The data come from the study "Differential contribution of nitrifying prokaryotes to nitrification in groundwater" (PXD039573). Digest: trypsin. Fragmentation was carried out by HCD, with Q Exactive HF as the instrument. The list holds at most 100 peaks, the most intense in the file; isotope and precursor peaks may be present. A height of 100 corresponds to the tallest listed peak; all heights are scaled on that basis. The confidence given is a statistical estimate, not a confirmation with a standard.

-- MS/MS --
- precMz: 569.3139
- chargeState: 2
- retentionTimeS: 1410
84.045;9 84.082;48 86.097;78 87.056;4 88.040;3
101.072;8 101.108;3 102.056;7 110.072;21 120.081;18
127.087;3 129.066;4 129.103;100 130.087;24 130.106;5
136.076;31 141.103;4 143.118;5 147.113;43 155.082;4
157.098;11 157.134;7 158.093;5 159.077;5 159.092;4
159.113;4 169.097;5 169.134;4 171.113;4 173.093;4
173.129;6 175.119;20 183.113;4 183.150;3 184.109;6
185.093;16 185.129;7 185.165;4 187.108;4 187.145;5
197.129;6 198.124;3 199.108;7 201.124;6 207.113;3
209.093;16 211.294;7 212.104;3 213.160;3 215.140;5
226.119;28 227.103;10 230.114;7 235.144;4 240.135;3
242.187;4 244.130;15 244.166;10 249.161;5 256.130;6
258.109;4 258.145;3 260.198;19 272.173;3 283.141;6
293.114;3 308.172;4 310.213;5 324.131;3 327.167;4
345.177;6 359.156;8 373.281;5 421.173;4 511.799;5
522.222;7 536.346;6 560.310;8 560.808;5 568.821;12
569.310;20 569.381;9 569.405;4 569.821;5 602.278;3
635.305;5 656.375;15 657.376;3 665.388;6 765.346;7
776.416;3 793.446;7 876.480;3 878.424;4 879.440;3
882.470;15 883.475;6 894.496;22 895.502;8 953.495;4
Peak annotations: y(1) +K (147.113), y(2) +L (260.198), y(3) +I (373.281), y(4) +Y (536.346), y(5) +E (665.388), y(6) +Q (793.446), y(7) +T (894.496), y(8)^2+ +K (511.799), b(2) +DK (244.130), b(3) +T (345.177), b(5) +QE (602.278), b(6) +Y (765.346), b(7) +I (878.424), y(1)-H2O (129.103), y(1)-NH3 (130.087), y(2)-H2O (242.187), y(6)-NH3 (776.416), y(7)-H2O (876.480), b(2)-H2O (226.119), b(2)-NH3 (227.103), b(3)-H2O (327.167), a(1) (88.040), p-H2O^2+ (560.310), p^2+ (569.310), int TQE (359.156), int QEY (421.173), int TQEY (522.222), imm E-H2O (84.045), imm K-NH3 (84.082), imm L/I (86.097), imm Q (101.072), imm K (101.108), imm E (102.056), imm Y (136.076), y(1)-H2O isotope (130.106), p-H2O^2+ isotope (560.808), y(7) isotope (895.502)
Suggested sequence: DKTQEYILK (0.99)
PTMs: none
Molecular formula: C51H84N12O17
Precursor error: +4.8 ppm
Cleavages seen: 8 of 8
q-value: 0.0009
Neutral mass: 1136.613 Da
Stretches of unproven order: none